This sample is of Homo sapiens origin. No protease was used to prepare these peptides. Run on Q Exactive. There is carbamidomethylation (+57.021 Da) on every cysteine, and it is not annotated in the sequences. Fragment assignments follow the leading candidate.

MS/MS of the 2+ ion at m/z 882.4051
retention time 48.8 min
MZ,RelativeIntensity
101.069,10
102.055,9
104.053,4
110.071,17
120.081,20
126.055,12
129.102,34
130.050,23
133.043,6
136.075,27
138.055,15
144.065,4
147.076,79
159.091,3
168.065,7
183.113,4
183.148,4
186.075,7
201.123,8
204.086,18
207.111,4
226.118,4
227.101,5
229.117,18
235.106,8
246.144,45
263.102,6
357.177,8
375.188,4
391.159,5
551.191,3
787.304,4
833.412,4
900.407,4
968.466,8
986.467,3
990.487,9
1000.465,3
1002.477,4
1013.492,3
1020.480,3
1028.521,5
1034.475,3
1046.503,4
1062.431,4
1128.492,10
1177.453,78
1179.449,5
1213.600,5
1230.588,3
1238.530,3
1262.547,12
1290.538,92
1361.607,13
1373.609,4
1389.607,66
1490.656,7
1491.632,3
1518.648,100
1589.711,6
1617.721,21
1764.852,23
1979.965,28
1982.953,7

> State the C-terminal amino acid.
Glutamine (Q)

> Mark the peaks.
{"147.076": "y1 +Q", "246.144": "y2 +V", "375.188": "y3 +E", "1213.600": "y10", "263.102": "b2 +DF", "391.159": "b3 +Q", "551.191": "b4 +C", "1062.431": "b8", "1177.453": "b9 +D", "1290.538": "b10 +I", "1389.607": "b11 +V", "1518.648": "b12 +E", "1617.721": "b13 +V", "130.050": "y1-NH3", "229.117": "y2-NH3", "357.177": "y3-H2O", "235.106": "a2", "1262.547": "a10", "1361.607": "a11", "1490.656": "a12", "101.069": "imm(Q)", "102.055": "imm(E)", "120.081": "imm(F)", "133.043": "imm(C(cam))"}

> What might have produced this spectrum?
DFQCPREEDIVEVQ
Est. probability: 90%

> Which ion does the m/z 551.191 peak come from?
The peak at m/z 551.191 belongs to b4, i.e. the first 4 residues (DFQC), charge 1+.